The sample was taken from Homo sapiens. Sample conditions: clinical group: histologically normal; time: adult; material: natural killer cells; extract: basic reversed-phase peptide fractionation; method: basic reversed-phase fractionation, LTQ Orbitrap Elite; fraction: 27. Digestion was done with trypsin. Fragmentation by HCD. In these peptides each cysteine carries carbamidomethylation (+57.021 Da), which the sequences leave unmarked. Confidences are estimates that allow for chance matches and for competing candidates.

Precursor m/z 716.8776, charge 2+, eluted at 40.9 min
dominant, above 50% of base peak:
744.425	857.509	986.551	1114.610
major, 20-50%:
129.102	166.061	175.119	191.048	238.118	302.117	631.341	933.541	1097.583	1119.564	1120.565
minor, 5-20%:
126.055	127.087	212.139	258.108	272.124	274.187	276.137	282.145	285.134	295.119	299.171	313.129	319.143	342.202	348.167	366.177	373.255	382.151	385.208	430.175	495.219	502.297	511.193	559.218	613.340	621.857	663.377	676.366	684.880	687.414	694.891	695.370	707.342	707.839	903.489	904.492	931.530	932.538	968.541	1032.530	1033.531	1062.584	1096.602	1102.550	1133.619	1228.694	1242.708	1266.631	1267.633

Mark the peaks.
175.119 y1; 274.187 y2; 373.255 y3; 502.297 y4; 631.341 y5; 744.425 y6; 857.509 y7; 986.551 y8; 1114.610 y9; 1242.708 y10; 621.857 y10(2+); 191.048 b1; 319.143 b2; 968.541 y8-H2O; 1096.602 y9-H2O; 1097.583 y9-NH3; 302.117 b2-NH3; 430.175 b3-NH3; 559.218 b4-NH3; 684.880 prec-CH4SO(2+); 258.108 int QE

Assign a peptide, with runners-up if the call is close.
(+43.01)-M(+15.99)KQEILEEVVR 99%